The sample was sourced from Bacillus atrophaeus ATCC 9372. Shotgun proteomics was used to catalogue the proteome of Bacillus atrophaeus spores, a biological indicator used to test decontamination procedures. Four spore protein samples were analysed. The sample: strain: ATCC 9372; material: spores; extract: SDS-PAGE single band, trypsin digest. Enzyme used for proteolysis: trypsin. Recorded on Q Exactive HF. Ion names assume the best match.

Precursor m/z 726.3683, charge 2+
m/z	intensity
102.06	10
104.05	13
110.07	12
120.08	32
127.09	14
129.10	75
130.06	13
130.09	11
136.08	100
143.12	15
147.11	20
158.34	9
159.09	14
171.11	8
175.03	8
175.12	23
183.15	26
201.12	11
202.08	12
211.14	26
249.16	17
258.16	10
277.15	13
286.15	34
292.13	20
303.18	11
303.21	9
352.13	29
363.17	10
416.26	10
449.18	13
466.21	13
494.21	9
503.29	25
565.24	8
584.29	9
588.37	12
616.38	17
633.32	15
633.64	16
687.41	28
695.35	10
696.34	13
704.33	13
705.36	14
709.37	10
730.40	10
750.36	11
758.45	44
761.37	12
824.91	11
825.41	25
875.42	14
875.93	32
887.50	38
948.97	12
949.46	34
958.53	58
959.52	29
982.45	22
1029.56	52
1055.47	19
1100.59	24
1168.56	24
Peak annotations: 175.12 [y1], 303.18 [y3], 416.26 [y4], 503.29 [y5], 616.38 [y6], 687.41 [y7], 758.45 [y8], 887.50 [y9], 958.53 [y10], 1029.56 [y11], 1100.59 [y12], 352.13 [b3], 494.21 [b5], 565.24 [b6], 286.15 [y3-NH3], 143.12 [LG-CO internal], 171.11 [LG internal], 201.12 [IS internal], 292.13 [GYA internal], 363.17 [GYAA internal], 102.06 [imm. E], 104.05 [imm. M], 136.08 [imm. Y]
Call: MGYAAAEAAISLGAR (confident, 99%)
Calculated monoisotopic mass: 1450.7238 Da
Precursor error: -1.2 ppm
Bonds covered: 11 of 14
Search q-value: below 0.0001
Species: Bacillus atrophaeus
Precursor neutral mass: 1450.722 Da